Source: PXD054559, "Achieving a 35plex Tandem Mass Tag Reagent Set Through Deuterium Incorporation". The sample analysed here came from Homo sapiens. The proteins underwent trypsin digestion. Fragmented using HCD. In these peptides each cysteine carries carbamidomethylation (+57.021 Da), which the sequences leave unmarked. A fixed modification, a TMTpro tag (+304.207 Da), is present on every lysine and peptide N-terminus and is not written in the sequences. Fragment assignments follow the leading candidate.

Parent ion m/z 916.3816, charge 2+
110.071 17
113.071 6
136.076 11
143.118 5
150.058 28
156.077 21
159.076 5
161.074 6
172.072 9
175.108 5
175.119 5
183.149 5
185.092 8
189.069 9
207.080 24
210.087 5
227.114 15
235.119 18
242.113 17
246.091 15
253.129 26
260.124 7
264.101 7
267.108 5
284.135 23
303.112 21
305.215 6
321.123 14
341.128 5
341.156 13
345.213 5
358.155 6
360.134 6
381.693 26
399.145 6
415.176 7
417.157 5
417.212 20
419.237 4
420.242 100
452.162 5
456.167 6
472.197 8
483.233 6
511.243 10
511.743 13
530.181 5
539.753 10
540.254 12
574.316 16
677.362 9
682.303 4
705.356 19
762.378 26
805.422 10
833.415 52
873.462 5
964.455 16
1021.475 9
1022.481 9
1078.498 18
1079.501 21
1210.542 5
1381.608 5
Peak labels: 150.06 is y1+ +M | 207.08 is y2+ +G | 264.10 is y3+ +G | 321.12 is y4+ +G | 452.16 is y5+ +M | 420.24 is b1+ +D | 574.32 is b3+ +PG | 705.36 is b4+ +M | 762.38 is b5+ +G | 833.42 is b6+ +A | 964.46 is b7+ +M | 1021.48 is b8+ +G | 1078.50 is b9+ +G | 189.07 is y2-H2O+ | 246.09 is y3-H2O+ | 303.11 is y4-H2O+ | 677.36 is a4+ | 805.42 is a6+ | 172.07 is int GGG | 305.22 is whole tag | 1022.48 is b8+ isotope | 1079.50 is b9+ isotope
Rank 1: DPGMGAMGGMGGGMGGGM (0.99)
Mods: only the fixed ones | Molecular formula: C65[13C]7H119N19[15N]2O24S5 | Explained intensity: 53% | Backbone bonds with an ion: 13 of 17 | Protein: 60 kDa heat shock protein, mitochondrial (HSPD1, P10809) | Observed mass: 1830.749 Da | Order not fixed by the main ion series: P2-G3, M10-G13